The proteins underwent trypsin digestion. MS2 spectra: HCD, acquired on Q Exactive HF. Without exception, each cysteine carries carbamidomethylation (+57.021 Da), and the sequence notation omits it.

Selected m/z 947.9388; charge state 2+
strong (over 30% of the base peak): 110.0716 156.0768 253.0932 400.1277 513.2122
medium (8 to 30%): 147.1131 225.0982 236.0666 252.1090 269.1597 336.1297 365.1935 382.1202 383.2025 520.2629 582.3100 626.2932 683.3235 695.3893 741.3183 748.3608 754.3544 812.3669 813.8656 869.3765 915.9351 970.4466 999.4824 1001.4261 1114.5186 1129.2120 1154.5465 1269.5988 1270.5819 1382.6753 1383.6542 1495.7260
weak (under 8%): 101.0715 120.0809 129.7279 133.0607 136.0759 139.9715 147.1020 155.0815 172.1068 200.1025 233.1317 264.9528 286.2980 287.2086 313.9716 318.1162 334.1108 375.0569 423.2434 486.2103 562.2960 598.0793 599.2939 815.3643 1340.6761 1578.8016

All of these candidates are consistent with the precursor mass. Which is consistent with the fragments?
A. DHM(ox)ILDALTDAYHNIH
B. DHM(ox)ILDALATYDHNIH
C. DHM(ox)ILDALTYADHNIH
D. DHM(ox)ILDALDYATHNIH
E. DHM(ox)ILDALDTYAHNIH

Candidate A: DHM(ox)ILDALTDAYHNIH. Match counts for b and y ions: 19 for A, 16 for B, 17 for C, 16 for D and 17 for E.

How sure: very high
Peak assignments: 156.08 -> y1 +H, 269.16 -> y2 +I, 383.20 -> y3 +N, 520.26 -> y4 +H, 683.32 -> y5 +Y, 754.35 -> y6 +A, 869.38 -> y7 +D, 970.45 -> y8 +T, 1154.55 -> y10 +AL, 1269.60 -> y11 +D, 1382.68 -> y12 +L, 1495.73 -> y13 +I, 253.09 -> b2 +DH, 400.13 -> b3 +M(ox), 513.21 -> b4 +I, 626.29 -> b5 +L, 741.32 -> b6 +D, 812.37 -> b7 +A, 813.87 -> b14++, 365.19 -> y3-H2O, 336.13 -> b3-CH4SO, 382.12 -> b3-H2O, 562.30 -> b5-CH4SO, 748.36 -> b7-CH4SO, 225.10 -> a2, 915.94 -> parent-CH4SO++, 252.11 -> int HN, 486.21 -> int AYHN, 110.07 -> H immonium, 136.08 -> Y immonium